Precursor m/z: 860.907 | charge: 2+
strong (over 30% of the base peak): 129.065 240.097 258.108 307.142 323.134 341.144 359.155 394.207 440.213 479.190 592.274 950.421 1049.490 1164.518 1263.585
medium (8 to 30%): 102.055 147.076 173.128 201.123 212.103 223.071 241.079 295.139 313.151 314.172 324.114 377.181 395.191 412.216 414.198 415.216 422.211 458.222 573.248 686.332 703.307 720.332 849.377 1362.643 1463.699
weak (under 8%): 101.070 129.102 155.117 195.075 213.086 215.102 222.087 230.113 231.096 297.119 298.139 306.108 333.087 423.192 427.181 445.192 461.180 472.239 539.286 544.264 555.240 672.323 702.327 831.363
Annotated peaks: 307.142 -> y2 +C(cam)K, 479.190 -> y4 +GD, 592.274 -> y5 +L, 720.332 -> y6 +Q, 849.377 -> y7 +E, 950.421 -> y8 +T, 1049.490 -> y9 +V, 1164.518 -> y10 +D, 1263.585 -> y11 +V, 1362.643 -> y12 +V, 1463.699 -> y13 +T, 258.108 -> b2 +EQ, 359.155 -> b3 +T, 458.222 -> b4 +V, 672.323 -> b6 +VD, 129.102 -> y1-H2O, 461.180 -> y4-H2O, 702.327 -> y6-H2O, 703.307 -> y6-NH3, 831.363 -> y7-H2O, 240.097 -> b2-H2O, 241.079 -> b2-NH3, 341.144 -> b3-H2O, 440.213 -> b4-H2O, 539.286 -> b5-H2O, 102.055 -> a1, 230.113 -> a2, 173.128 -> internal TV-CO, 201.123 -> internal TV, 213.086 -> internal TE-H2O, 215.102 -> internal VD, 231.096 -> internal TE, 314.172 -> internal VVD, 333.087 -> internal GDC(cam), 414.198 -> internal QLGD, 415.216 -> internal TVVD, 445.192 -> internal DVTE, 472.239 -> internal TEQL, 101.070 -> immonium Q
Sequences that fit: {"EQTVVDVTEQLGDC(cam)K": 0.99}
Elemental formula: C70H117N19O29S; Theoretical neutral mass: 1719.7985 Da; Cleavages seen: 11 of 14; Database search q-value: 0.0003; Observed mass: 1719.799 Da; Stretches of unproven order: E1-Q2, G12-D13, C14-K15

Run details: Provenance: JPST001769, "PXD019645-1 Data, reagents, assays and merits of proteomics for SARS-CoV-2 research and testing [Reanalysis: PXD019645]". Cleavage enzyme: trypsin. The data come from Orbitrap Fusion Lumos.